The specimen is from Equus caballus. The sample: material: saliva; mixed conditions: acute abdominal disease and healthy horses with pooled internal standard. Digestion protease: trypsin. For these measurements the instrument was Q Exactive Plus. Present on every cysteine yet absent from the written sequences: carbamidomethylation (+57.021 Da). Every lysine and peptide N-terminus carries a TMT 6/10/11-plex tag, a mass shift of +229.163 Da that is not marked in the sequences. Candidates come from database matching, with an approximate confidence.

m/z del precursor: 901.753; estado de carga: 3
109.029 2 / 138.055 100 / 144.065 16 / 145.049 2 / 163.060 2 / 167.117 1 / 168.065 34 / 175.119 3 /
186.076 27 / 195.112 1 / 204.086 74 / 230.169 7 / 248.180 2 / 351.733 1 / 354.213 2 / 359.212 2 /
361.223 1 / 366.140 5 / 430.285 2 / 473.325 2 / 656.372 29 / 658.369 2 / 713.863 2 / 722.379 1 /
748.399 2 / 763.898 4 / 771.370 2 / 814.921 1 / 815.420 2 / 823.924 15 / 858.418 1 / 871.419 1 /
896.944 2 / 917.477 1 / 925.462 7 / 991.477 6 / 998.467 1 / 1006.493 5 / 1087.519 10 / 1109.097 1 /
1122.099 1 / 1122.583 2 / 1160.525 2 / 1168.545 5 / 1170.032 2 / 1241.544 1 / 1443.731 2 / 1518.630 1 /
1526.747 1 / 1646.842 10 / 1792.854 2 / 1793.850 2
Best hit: ENISDPTSPVR with an N-glycan of about 1257 Da, composition not settled, taking the precursor as the M+2 isotope peak
Chance of being right: 0.90
Other candidates: -
Matched peaks: 138.055 HexNAc fragment oxonium; 144.065 HexNAc fragment oxonium; 168.065 HexNAc-2H2O oxonium; 175.119 y(1); 186.076 HexNAc-H2O oxonium; 204.086 HexNAc oxonium; 230.169 whole tag; 354.213 y(3)-NH3; 359.212 b(1); 366.140 HexHexNAc oxonium; 656.372 y(6); 722.379 Y0++; 771.370 b(5)-NH3; 823.924 Y1++; 858.418 y(8); 925.462 Y2++; 1006.493 Y3++; 1087.519 Y4++; 1168.545 Y5++; 1646.842 Y1